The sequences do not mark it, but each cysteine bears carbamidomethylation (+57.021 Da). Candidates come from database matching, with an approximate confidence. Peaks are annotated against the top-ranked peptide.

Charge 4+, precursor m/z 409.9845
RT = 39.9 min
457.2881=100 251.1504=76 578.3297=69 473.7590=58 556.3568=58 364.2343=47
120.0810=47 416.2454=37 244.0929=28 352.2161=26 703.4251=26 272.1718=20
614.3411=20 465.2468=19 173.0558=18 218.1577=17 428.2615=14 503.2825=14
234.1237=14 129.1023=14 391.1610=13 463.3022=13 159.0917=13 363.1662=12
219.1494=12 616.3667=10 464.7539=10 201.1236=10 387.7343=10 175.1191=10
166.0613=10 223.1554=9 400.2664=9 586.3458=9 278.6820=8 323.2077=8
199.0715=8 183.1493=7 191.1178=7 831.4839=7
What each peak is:
120.0810  F immonium
173.0558  int N(+0.98)G
175.1191  y1
223.1554  a2
244.0929  int N(+0.98)GA
251.1504  b2
272.1718  y2
278.6820  y5²⁺
352.2161  y6²⁺
364.2343  b3
387.7343  y7²⁺
391.1610  int N(+0.98)GAF
400.2664  y3
416.2454  y8²⁺
457.2881  y4
463.3022  b4
465.2468  y9-NH3²⁺
473.7590  y9²⁺
556.3568  y5
578.3297  b5
703.4251  y6
831.4839  y8
Call: LHLVDLN(+0.98)GAFVGKPR
Certainty: secure, 99%
Competing matches: nothing close
Mods: deamidation on N7 | Theoretical neutral mass: 1635.9097 Da | Error: -0.5 ppm | Bonds covered: 13 of 14 | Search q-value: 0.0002 | From protein: 1-(5-phosphoribosyl)-5-[(5-phosphoribosylamino)methylideneamino] imidazole-4-carboxamide isomerase (hisA, Q0K692) | Observed mass: 1635.909 Da | Stretches of unproven order: L1-H2

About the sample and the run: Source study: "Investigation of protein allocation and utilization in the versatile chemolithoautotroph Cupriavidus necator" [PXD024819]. The material is from Cupriavidus necator H16. Recorded for this sample: strain: H16 (DSM 428); genome: GCA_000009285.2; material: whole cells; setting: chemostat steady state; medium: minimal medium, ammonium limitation (fructose carbon source); dilution rate: 0.20 per hour. Proteolysis was carried out with trypsin. Mass spectrometer: Q Exactive HF. Fragmentation method: HCD.